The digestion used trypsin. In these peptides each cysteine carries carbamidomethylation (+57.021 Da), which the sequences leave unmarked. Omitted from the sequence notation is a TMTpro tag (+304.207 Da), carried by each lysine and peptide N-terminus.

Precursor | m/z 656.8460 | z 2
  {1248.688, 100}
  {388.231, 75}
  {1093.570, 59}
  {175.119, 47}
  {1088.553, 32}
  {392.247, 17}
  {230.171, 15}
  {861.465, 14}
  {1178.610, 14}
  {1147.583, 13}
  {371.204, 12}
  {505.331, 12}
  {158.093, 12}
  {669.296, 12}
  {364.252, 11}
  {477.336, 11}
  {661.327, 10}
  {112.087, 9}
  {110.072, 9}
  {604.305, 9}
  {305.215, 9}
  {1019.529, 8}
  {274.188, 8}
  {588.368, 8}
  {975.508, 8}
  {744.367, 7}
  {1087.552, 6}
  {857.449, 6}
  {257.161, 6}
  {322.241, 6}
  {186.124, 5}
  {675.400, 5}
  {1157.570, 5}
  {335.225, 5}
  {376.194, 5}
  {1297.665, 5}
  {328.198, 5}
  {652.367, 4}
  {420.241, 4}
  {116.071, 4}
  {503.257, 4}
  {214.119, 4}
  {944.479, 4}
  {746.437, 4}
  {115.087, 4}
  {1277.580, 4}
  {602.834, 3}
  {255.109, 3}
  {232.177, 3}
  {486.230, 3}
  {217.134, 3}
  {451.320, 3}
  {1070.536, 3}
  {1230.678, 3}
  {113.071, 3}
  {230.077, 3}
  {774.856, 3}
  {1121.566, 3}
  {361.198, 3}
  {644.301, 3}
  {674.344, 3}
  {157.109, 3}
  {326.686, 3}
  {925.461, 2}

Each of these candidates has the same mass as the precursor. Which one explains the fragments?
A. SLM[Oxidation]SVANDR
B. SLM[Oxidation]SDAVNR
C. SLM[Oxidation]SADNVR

The peptide is SLM[Oxidation]SADNVR (C).

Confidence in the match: confident, 99%
Fragment matches: imm R-NH3 (112.087), y1-H2O (157.109), y1-NH3 (158.093), y1 (175.119), y2-NH3 (257.161), y2 (274.188), cleaved tag (305.215), a1 (364.252), y3-NH3 (371.204), y3 (388.231), b1 (392.247), a2 (477.336), y4-NH3 (486.230), y4 (503.257), b2 (505.331), b3-CH4SO (588.368), y6-NH3 (644.301), b3 (652.367), y6 (661.327), b4-CH4SO (675.400), y7-CH4SO (744.367), b5-CH4SO (746.437), y8-CH4SO (857.449), b6-CH4SO (861.465), b6 (925.461), b7-CH4SO (975.508)